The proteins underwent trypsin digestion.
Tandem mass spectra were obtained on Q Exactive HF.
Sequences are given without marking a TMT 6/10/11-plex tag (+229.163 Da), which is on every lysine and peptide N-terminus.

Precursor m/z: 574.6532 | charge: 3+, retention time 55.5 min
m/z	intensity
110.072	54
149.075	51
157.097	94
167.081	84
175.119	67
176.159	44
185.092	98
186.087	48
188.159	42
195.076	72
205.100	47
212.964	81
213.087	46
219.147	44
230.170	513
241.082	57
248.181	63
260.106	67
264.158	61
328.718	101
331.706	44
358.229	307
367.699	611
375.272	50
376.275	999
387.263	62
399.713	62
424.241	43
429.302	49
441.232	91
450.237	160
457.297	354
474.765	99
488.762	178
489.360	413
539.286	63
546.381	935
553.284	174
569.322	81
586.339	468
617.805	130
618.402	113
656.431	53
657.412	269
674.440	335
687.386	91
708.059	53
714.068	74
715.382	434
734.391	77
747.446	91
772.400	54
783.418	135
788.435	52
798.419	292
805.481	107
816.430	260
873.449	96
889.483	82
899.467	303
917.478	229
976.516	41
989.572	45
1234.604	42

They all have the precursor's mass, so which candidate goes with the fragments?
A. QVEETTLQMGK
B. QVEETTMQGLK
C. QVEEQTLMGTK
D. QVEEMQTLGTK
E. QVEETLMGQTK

The answer is B. Matching b and y ions: 8 for A, 11 for B, 5 for C, 5 for D and 7 for E.

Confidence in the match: 99%
What each peak is: 376.275: y1+, 546.381: y3+, 230.170: whole tag, 586.339: b3+, 715.382: b4+, 489.360: y2+, 457.297: b2+, 674.440: y4+, 358.229: b1+, 899.467: b6-H2O+, 798.419: b5-H2O+, 657.412: y4-NH3+, 816.430: b5+, 917.478: b6+, 805.481: y5+, 687.386: a4+, 889.483: a6+, 260.106: int(MQ), 656.431: y4-H2O+, 788.435: a5+, 429.302: a2+, 186.087: int(QG), 989.572: y7-H2O+